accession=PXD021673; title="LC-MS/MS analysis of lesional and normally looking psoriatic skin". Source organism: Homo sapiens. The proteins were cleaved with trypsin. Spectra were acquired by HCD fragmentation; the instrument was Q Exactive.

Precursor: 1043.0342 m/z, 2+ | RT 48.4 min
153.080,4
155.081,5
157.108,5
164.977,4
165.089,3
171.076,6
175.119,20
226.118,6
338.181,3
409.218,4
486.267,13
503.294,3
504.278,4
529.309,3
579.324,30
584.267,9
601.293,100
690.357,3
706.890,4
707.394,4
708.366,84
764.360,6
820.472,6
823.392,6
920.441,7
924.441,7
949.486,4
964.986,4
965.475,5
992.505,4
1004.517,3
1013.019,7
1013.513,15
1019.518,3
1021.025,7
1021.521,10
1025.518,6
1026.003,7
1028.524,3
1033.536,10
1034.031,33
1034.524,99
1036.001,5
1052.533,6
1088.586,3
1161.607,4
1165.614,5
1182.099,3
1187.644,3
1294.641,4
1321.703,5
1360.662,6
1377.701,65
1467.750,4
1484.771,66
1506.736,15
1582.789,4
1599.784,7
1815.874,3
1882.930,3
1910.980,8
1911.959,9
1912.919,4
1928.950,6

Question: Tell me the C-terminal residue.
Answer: Arginine, i.e. R.

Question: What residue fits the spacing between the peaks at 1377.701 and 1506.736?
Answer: Between the peaks lies a gap of 129.035, matching glutamate (E), for which the residue mass is 129.043.

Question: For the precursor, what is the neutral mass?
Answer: It comes to 2084.054 Da, via (m/z − 1.00728) × 2.

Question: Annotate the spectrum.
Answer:
- 175.119: y(1)
- 338.181: y(2)
- 409.218: y(3)
- 579.324: y(5)
- 708.366: y(6)
- 823.392: y(7)
- 924.441: y(8)
- 1052.533: y(9)
- 1165.614: y(10)
- 1321.703: y(12)
- 1484.771: y(13)
- 1599.784: y(14)
- 1815.874: y(16)
- 1928.950: y(17)
- 964.986: y(17)^2
- 486.267: b(4)
- 601.293: b(5)
- 764.360: b(6)
- 920.441: b(8)
- 1033.536: b(9)
- 1161.607: b(10)
- 1377.701: b(12)
- 1506.736: b(13)
- 157.108: y(1)-H2O
- 690.357: y(6)-H2O
- 1467.750: y(13)-NH3
- 1582.789: y(14)-NH3
- 1911.959: y(17)-NH3
- 584.267: b(5)-NH3
- 1360.662: b(12)-NH3
- 1034.031: precursor-H2O^2
- 1034.524: precursor-NH3^2

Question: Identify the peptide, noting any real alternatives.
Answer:
#1 RLSEDYGVLKTDEGIAYR | 0.99

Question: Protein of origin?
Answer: Peroxiredoxin-2 (PRDX2, P32119), residues 110 to 127.

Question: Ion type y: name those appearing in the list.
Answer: y1, y2, y3, y5, y6, y7, y8, y9, y10, y12, y13, y14, y16 and y17.